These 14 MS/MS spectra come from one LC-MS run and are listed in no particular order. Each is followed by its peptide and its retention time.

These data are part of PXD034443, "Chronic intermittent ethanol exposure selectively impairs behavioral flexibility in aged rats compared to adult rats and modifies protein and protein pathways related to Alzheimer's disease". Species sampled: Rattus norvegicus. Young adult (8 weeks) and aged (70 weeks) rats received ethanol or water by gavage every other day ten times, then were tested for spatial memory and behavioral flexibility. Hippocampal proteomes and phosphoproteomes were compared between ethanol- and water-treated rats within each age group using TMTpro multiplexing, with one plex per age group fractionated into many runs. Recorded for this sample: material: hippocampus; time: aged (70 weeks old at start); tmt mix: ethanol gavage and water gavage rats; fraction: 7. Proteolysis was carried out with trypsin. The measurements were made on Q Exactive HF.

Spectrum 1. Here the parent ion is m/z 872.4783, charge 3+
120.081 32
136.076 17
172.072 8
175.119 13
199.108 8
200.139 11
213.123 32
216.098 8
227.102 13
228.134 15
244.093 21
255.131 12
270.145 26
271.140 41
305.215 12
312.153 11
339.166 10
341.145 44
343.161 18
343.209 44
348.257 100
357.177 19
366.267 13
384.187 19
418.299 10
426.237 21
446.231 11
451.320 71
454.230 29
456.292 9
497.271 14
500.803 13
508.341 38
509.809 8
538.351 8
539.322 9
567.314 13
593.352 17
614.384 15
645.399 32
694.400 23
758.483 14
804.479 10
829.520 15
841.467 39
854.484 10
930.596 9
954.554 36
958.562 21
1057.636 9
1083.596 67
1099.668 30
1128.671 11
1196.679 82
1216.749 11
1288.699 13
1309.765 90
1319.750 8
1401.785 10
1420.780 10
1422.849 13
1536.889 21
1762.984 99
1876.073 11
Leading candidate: [Acetyl]-AVGNINELPENILLELFTHIPAR (confidence 0.99)
Fragment matches: {"120.08": "immonium F", "172.07": "internal GN", "175.12": "y1", "199.11": "internal PE-CO", "200.14": "internal NI-CO", "213.12": "b2", "216.10": "internal NE-CO", "227.10": "internal PE", "228.13": "internal NI", "244.09": "internal NE", "270.15": "b3", "271.14": "internal VGN", "339.17": "internal INE-H2O", "341.15": "internal PEN", "343.21": "y3", "357.18": "internal INE", "384.19": "b4", "454.23": "internal NELP", "456.29": "y4", "497.27": "b5", "567.31": "internal PENIL", "593.35": "y5", "694.40": "y6", "841.47": "y7", "954.55": "y8", "1083.60": "y9", "1196.68": "y10", "1309.77": "y11", "1422.85": "y12", "1536.89": "y13", "1762.98": "y15", "1876.07": "y16"}
Elution time: 107.5 minutes

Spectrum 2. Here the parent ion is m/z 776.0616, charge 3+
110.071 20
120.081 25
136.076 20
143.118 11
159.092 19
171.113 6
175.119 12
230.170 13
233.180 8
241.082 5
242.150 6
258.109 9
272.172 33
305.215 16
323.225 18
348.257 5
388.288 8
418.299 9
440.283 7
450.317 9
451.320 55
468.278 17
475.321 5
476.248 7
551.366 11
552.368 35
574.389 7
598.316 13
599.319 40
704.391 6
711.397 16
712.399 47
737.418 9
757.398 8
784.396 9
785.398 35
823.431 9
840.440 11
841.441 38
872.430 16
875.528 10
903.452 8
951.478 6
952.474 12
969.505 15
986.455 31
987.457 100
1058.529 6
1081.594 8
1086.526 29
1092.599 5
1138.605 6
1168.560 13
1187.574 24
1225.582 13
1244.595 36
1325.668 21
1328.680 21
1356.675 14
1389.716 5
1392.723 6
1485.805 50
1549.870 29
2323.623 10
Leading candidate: [TMTpro]-YMWSDVTGLQEC[Carbamidomethyl]TK[TMTpro] (confidence 0.99)
Fragment matches: {"136.08": "immonium Y", "143.12": "internal GL-CO", "159.09": "immonium W", "171.11": "internal GL", "242.15": "internal LQ", "258.11": "internal QE", "305.22": "whole tag", "440.28": "a1", "451.32": "y1", "468.28": "b1", "476.25": "y5-H2O++", "552.37": "y2", "599.32": "b2", "712.40": "y3", "757.40": "a3", "785.40": "b3", "823.43": "y4-H2O", "841.44": "y4", "872.43": "b4", "952.47": "y5-NH3", "969.51": "y5", "987.46": "b5", "1058.53": "a6", "1086.53": "b6", "1187.57": "b7", "1244.60": "b8"}
Elution time: 79.2 minutes

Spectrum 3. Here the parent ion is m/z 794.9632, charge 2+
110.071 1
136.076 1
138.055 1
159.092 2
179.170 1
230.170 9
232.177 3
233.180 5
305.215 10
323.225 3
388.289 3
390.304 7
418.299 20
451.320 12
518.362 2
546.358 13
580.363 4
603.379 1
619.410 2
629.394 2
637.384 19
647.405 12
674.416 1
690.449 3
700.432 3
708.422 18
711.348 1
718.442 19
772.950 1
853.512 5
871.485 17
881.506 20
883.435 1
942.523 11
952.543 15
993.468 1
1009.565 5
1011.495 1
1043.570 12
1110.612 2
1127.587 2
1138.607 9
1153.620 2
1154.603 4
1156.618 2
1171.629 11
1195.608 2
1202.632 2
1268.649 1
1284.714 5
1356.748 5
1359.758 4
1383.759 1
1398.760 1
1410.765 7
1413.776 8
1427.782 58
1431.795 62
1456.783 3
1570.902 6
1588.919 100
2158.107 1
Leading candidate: [TMTpro]-LQTAYAGEK[TMTpro] (confidence 0.99)
Fragment matches: {"136.08": "immonium Y", "305.22": "whole tag", "390.30": "a1", "418.30": "b1", "451.32": "y1", "518.36": "a2", "546.36": "b2", "580.36": "y2", "619.41": "a3", "629.39": "b3-H2O", "637.38": "y3", "647.41": "b3", "690.45": "a4", "700.43": "b4-H2O", "708.42": "y4", "718.44": "b4", "853.51": "a5", "871.49": "y5", "881.51": "b5", "942.52": "y6", "952.54": "b6", "1009.57": "b7", "1043.57": "y7", "1110.61": "a8", "1138.61": "b8", "1153.62": "y8-H2O", "1154.60": "y8-NH3", "1171.63": "y8", "1588.92": "parent"}
Elution time: 48.5 minutes

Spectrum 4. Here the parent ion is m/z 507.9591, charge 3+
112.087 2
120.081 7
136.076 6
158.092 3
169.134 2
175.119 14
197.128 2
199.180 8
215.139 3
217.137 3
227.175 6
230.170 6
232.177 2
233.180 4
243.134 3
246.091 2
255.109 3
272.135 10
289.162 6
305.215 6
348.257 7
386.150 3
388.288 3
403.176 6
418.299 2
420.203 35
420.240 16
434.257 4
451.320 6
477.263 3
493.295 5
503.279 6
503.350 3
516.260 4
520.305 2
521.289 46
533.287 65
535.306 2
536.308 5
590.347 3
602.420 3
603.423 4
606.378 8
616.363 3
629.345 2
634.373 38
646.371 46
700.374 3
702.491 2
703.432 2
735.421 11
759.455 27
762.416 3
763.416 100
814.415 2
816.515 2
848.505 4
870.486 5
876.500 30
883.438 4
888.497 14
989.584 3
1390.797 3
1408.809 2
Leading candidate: [TMTpro]-DTLELLLMNR (confidence 0.99)
Fragment matches: {"112.09": "immonium R-NH3", "158.09": "y1-NH3", "175.12": "y1", "197.13": "internal TL-H2O", "199.18": "internal LL-CO", "215.14": "internal TL", "227.18": "internal LL", "243.13": "internal LE", "246.09": "internal MN", "272.14": "y2-NH3", "289.16": "y2", "305.22": "whole tag", "403.18": "y3-NH3", "420.20": "y3", "420.24": "b1", "493.30": "a2", "503.28": "b2-H2O", "516.26": "y4-NH3", "521.29": "b2", "533.29": "y4", "606.38": "a3", "616.36": "b3-H2O", "629.35": "y5-NH3", "634.37": "b3", "646.37": "y5", "735.42": "a4", "759.46": "y6", "763.42": "b4", "848.51": "a5", "870.49": "y7-H2O", "876.50": "b5", "888.50": "y7", "989.58": "b6"}
Elution time: 89.5 minutes

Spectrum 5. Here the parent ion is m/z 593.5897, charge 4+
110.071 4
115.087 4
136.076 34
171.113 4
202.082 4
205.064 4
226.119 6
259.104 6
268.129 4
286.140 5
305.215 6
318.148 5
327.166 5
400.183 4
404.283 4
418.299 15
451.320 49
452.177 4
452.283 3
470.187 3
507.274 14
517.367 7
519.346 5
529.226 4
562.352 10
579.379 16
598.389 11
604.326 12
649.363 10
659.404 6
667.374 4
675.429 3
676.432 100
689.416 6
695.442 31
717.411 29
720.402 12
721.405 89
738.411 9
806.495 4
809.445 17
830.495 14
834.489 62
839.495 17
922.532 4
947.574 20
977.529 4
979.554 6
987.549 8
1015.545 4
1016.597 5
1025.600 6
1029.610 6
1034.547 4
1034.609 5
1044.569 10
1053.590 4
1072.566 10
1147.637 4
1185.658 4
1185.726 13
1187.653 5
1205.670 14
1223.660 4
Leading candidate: [TMTpro]-ITSDLLSNGIDVYPQK[TMTpro] (confidence 0.99)
Fragment matches: {"136.08": "immonium Y", "171.11": "internal GI", "202.08": "internal SN", "226.12": "internal PQ", "259.10": "internal SNG", "286.14": "internal GID", "305.22": "whole tag", "400.18": "internal NGID", "418.30": "b1", "451.32": "y1", "519.35": "b2", "562.35": "y2-NH3", "579.38": "y2", "659.40": "y3-NH3", "676.43": "y3", "721.41": "b4", "806.50": "a5", "834.49": "b5", "839.50": "y4", "947.57": "b6", "977.53": "y15++", "1016.60": "b7-H2O", "1034.61": "b7", "1053.59": "y6", "1187.65": "b9-H2O", "1205.67": "b9"}
Elution time: 87.8 minutes

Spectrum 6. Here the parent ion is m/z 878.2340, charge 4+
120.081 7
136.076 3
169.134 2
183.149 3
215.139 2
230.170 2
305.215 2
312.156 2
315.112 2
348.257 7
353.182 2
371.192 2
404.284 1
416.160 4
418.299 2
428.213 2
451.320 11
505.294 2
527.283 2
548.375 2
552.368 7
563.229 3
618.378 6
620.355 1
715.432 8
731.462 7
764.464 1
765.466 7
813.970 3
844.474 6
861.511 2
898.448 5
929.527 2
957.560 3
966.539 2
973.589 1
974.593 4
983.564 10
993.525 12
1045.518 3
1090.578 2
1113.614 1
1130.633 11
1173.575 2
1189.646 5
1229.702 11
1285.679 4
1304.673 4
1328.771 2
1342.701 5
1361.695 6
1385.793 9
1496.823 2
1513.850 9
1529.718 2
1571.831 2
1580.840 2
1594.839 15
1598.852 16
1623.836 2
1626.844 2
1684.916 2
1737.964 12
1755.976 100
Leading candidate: [TMTpro]-EALLM[Oxidation]DPVDGPILASLLVGPC[Carbamidomethyl]ALEYTK[TMTpro] (confidence 0.99)
Fragment matches: {"136.08": "immonium Y", "305.22": "whole tag", "312.16": "internal DPV", "315.11": "internal GPC[Carbamidomethyl]", "451.32": "y1", "505.29": "b2", "552.37": "y2", "618.38": "b3", "715.43": "y3", "731.46": "b4", "844.47": "y4", "929.53": "b6-CH4SO", "957.56": "y5", "993.53": "b6", "1090.58": "b7", "1189.65": "b8", "1285.68": "y8", "1304.67": "b9", "1342.70": "y9", "1361.70": "b10", "1571.83": "b12", "1684.92": "b13"}
Elution time: 106.3 minutes

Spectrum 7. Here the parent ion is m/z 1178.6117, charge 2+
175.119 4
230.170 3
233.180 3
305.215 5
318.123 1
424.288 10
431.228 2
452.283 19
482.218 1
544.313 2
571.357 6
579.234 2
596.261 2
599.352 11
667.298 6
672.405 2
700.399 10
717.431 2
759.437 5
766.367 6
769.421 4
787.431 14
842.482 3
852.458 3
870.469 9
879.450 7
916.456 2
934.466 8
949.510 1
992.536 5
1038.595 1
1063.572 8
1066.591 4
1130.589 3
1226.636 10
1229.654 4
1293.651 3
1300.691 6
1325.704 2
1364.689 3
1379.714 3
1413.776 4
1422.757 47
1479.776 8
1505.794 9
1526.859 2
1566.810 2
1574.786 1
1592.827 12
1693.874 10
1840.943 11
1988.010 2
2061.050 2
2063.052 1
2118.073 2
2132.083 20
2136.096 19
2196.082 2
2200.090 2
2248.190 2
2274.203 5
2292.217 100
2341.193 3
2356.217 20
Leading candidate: [TMTpro]-FFTSM[Oxidation]PVYAIIVANFC[Carbamidomethyl]R (confidence 0.99)
Fragment matches: {"175.12": "y1", "305.22": "whole tag", "318.12": "y2-NH3", "424.29": "a1", "431.23": "internal PVYA", "452.28": "b1", "482.22": "y3", "544.31": "internal PVYAI", "571.36": "a2", "579.23": "y4-NH3", "596.26": "y4", "599.35": "b2", "667.30": "y5", "672.41": "a3", "700.40": "b3", "759.44": "a4", "766.37": "y6", "769.42": "b4-H2O", "787.43": "b4", "870.47": "b5-CH4SO", "879.45": "y7", "916.46": "b5-H2O", "934.47": "b5", "992.54": "y8", "1063.57": "y9", "1066.59": "b7-CH4SO", "1130.59": "b7", "1226.64": "y10", "1229.65": "b8-CH4SO", "1293.65": "b8", "1300.69": "b9-CH4SO", "1325.70": "y11", "1364.69": "b9", "1413.78": "b10-CH4SO", "1422.76": "y12", "1505.79": "y13-CH4SO", "1526.86": "b11-CH4SO", "1592.83": "y14-CH4SO", "1693.87": "y15-CH4SO", "1840.94": "y16-CH4SO", "2356.22": "parent"}
Elution time: 103.7 minutes

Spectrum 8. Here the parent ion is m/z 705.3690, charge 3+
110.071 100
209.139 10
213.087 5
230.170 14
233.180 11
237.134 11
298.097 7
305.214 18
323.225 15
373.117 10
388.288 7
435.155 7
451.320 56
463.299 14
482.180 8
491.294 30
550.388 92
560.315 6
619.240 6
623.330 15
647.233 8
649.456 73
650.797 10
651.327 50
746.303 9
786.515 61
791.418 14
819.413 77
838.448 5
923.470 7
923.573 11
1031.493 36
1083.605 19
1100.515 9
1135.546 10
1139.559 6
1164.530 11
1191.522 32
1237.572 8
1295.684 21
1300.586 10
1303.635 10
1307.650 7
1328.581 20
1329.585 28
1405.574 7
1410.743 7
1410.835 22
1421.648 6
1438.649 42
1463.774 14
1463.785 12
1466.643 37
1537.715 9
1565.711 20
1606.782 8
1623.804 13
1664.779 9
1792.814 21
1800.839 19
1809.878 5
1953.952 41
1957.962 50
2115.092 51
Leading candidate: [TMTpro]-WC[Carbamidomethyl]PAPDC[Carbamidomethyl]HHVVK[TMTpro] (confidence 0.99)
Fragment matches: {"110.07": "immonium H", "209.14": "internal HV-CO", "213.09": "internal PD", "237.13": "internal HV", "298.10": "internal C[Carbamidomethyl]H", "305.21": "whole tag", "373.12": "internal PDC[Carbamidomethyl]", "435.16": "internal C[Carbamidomethyl]HH", "451.32": "y1", "463.30": "a1", "491.29": "b1", "550.39": "y2", "623.33": "a2", "647.23": "internal PDC[Carbamidomethyl]HH", "649.46": "y3", "651.33": "b2", "746.30": "internal PDC[Carbamidomethyl]HHV", "786.52": "y4", "791.42": "a4", "819.41": "b4", "923.57": "y5", "1031.49": "b6", "1083.61": "y6", "1191.52": "b7", "1295.68": "y8", "1300.59": "a8", "1328.58": "b8", "1329.59": "b8 13C", "1463.77": "y10", "1606.78": "y11-NH3", "1623.80": "y11"}
Elution time: 39.1 minutes

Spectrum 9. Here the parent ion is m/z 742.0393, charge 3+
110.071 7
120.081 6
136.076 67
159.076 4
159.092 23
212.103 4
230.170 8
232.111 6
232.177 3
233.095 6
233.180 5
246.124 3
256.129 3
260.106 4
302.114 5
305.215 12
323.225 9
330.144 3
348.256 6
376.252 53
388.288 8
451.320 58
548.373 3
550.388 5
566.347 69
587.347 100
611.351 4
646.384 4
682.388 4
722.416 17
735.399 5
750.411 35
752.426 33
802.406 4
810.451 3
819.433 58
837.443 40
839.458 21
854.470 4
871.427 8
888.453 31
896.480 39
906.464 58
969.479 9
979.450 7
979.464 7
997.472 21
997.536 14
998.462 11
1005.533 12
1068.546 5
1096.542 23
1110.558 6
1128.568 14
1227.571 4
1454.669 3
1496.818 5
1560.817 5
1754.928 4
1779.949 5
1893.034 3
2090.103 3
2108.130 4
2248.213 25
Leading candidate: [TMTpro]-APNYSC[Carbamidomethyl]VMTGSWDK[TMTpro] (confidence 0.99)
Fragment matches: {"136.08": "immonium Y", "159.08": "internal TG", "159.09": "immonium W", "212.10": "internal PN", "232.11": "internal C[Carbamidomethyl]V-CO", "233.10": "internal MT", "260.11": "internal C[Carbamidomethyl]V", "302.11": "internal WD", "305.22": "whole tag", "348.26": "a1", "376.25": "b1", "451.32": "y1", "566.35": "y2", "587.35": "b3", "722.42": "a4", "735.40": "y3-NH3", "750.41": "b4", "752.43": "y3", "819.43": "b5-H2O", "837.44": "b5", "839.46": "y4", "896.48": "y5", "969.48": "a6", "979.46": "b6-H2O", "997.47": "b6", "997.54": "y6", "1068.55": "a7", "1096.54": "b7", "1110.56": "y7-H2O", "1128.57": "y7", "1454.67": "b11-H2O"}
Elution time: 70.3 minutes

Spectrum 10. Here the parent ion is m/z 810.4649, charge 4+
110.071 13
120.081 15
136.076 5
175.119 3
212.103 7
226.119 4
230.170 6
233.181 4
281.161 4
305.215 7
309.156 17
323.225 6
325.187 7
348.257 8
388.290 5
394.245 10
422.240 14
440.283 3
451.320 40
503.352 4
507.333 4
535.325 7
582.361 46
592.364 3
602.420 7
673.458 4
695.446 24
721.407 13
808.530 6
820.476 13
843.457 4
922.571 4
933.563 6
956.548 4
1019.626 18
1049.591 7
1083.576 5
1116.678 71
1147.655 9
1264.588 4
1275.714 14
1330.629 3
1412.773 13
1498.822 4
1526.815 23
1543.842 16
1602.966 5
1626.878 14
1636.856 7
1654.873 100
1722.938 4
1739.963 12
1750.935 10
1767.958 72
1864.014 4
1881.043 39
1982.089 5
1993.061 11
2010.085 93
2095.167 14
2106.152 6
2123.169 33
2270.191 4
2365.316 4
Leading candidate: [TMTpro]-TSVEVLDVQHNQIIELPPNLLMK[TMTpro] (confidence 0.99)
Fragment matches: {"110.07": "immonium H", "212.10": "internal PN", "305.22": "whole tag", "309.16": "internal PPN", "325.19": "internal PNL", "422.24": "internal LPPN", "451.32": "y1", "535.33": "internal PPNLL", "582.36": "y2", "592.36": "b3", "695.45": "y3", "721.41": "b4", "808.53": "y4", "820.48": "b5", "922.57": "y5", "933.56": "b6", "1019.63": "y6", "1116.68": "y7", "1147.66": "b8", "1275.71": "b9", "1412.77": "b10", "1498.82": "a11", "1526.82": "b11", "1626.88": "a12", "1636.86": "b12-H2O", "1654.87": "b12", "1739.96": "a13", "1750.94": "b13-NH3", "1767.96": "b13", "1864.01": "b14-NH3", "1881.04": "b14", "1982.09": "a15", "1993.06": "b15-NH3", "2010.09": "b15", "2095.17": "a16", "2106.15": "b16-NH3", "2123.17": "b16"}
Elution time: 93.8 minutes

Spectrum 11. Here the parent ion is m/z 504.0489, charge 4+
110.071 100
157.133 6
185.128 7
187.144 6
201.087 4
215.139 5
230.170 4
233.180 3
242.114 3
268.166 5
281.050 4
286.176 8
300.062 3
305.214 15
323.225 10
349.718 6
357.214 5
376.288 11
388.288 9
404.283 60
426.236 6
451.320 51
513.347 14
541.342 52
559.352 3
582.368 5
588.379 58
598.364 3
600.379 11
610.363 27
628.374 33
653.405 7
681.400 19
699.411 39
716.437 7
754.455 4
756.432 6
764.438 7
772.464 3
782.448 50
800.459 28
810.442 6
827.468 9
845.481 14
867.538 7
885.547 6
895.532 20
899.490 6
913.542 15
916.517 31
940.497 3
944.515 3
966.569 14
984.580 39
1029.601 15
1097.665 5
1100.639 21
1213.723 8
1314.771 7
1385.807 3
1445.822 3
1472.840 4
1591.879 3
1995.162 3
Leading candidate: [TMTpro]-VHSATLAIAEQHK[TMTpro] (confidence 0.99)
Fragment matches: {"110.07": "immonium H", "157.13": "internal LA-CO", "185.13": "internal LA", "187.14": "internal TL-CO", "201.09": "internal AE", "215.14": "internal TL", "286.18": "y2-NH3++", "305.21": "whole tag", "357.21": "internal ATLA", "376.29": "a1", "404.28": "b1", "451.32": "y1", "513.35": "a2", "541.34": "b2", "588.38": "y2", "598.36": "y8-H2O++", "600.38": "a3", "610.36": "b3-H2O", "628.37": "b3", "681.40": "b4-H2O", "699.41": "b4", "716.44": "y3", "772.46": "a5", "782.45": "b5-H2O", "800.46": "b5", "827.47": "y4-H2O", "845.48": "y4", "885.55": "a6", "895.53": "b6-H2O", "899.49": "y5-NH3", "913.54": "b6", "916.52": "y5", "966.57": "b7-H2O", "984.58": "b7", "1029.60": "y6", "1097.67": "b8", "1100.64": "y7", "1213.72": "y8", "1314.77": "y9", "1385.81": "y10", "1472.84": "y11", "1591.88": "y12-H2O"}
Elution time: 39.0 minutes

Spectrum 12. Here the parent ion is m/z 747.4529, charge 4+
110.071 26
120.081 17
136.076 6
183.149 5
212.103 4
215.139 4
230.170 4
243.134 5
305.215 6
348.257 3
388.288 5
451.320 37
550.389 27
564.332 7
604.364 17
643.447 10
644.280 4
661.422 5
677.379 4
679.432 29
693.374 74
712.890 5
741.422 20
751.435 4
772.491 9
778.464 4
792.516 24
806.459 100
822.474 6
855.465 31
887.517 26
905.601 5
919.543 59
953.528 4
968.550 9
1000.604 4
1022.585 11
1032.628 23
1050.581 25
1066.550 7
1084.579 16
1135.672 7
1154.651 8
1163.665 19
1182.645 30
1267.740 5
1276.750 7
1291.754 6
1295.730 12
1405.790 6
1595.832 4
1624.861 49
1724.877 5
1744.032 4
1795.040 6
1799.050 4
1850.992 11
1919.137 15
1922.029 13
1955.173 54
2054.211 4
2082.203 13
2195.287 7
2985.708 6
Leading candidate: [TMTpro]-TSAELLLPIK[TMTpro]EDYIIEVK[TMTpro] (confidence 0.99)
Fragment matches: {"136.08": "immonium Y", "215.14": "internal EL-CO", "243.13": "internal EL", "305.22": "whole tag", "451.32": "y1", "550.39": "y2", "564.33": "b3", "643.45": "internal PIK[TMTpro]", "661.42": "y3-H2O", "677.38": "internal K[TMTpro]ED", "679.43": "y3", "693.37": "b4", "772.49": "internal PIK[TMTpro]E", "778.46": "a5", "792.52": "y4", "806.46": "b5", "887.52": "internal PIK[TMTpro]ED", "905.60": "y5", "919.54": "b6", "1032.63": "b7", "1050.58": "internal PIK[TMTpro]EDY", "1919.14": "b12", "1955.17": "y11", "2054.21": "a13", "2082.20": "b13", "2195.29": "b14"}
Elution time: 92.6 minutes

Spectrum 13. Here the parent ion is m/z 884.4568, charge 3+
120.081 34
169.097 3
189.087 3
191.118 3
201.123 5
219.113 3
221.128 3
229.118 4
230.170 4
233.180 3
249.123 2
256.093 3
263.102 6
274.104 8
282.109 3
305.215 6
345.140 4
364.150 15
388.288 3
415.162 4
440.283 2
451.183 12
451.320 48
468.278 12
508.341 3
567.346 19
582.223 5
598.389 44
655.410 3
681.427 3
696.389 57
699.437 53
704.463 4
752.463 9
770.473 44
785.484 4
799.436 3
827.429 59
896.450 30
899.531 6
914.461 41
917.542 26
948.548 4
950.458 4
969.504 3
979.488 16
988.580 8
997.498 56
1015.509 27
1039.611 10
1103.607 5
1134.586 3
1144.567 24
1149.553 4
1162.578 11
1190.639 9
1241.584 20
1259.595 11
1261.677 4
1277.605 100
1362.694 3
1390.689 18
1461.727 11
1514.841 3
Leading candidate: [TMTpro]-YVEMSTFDIASDAFATFK[TMTpro] (confidence 0.99)
Fragment matches: {"120.08": "immonium F", "189.09": "internal ST", "191.12": "internal AF-CO", "201.12": "internal VE-CO", "219.11": "internal AF", "221.13": "internal TF-CO", "229.12": "internal VE", "249.12": "internal TF", "256.09": "internal ASD-H2O", "263.10": "internal FD", "274.10": "internal ASD", "305.22": "whole tag", "345.14": "internal ASDA", "364.15": "internal TFD", "440.28": "a1", "451.18": "internal STFD", "451.32": "y1", "468.28": "b1", "567.35": "b2", "598.39": "y2", "681.43": "y3-H2O", "696.39": "b3", "699.44": "y3", "752.46": "y4-H2O", "770.47": "y4", "799.44": "a4", "827.43": "b4", "896.45": "b5-H2O", "899.53": "y5-H2O", "914.46": "b5", "917.54": "y5", "988.58": "y6", "997.50": "b6-H2O", "1015.51": "b6", "1103.61": "y7", "1134.59": "a7", "1144.57": "b7-H2O", "1162.58": "b7", "1190.64": "y8", "1259.60": "b8-H2O", "1261.68": "y9", "1277.61": "b8", "1362.69": "a9", "1390.69": "b9", "1461.73": "b10"}
Elution time: 101.9 minutes

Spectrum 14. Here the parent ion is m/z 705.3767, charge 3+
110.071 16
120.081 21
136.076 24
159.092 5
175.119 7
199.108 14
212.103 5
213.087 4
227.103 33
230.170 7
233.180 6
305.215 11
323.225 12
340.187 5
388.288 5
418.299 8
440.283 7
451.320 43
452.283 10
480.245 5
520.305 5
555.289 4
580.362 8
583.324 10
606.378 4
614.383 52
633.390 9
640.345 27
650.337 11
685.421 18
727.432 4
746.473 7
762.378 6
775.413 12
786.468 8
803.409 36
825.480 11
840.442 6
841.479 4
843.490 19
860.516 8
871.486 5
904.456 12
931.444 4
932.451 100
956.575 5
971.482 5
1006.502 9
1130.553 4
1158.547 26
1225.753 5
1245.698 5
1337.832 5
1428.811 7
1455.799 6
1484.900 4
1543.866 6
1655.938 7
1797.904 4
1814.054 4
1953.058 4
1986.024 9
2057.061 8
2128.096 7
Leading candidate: [TMTpro]-FMGYEPELGTAYK[TMTpro] (confidence 0.99)
Fragment matches: {"120.08": "immonium F", "136.08": "immonium Y", "199.11": "internal EP-CO", "227.10": "internal EP", "305.22": "whole tag", "340.19": "internal PEL", "451.32": "y1", "452.28": "b1", "583.32": "b2", "614.38": "y2", "640.35": "b3", "685.42": "y3", "775.41": "a4", "786.47": "y4", "803.41": "b4", "825.48": "y5-H2O", "843.49": "y5", "904.46": "a5", "932.45": "b5", "956.58": "y6", "1130.55": "a7", "1158.55": "b7"}
Elution time: 80.2 minutes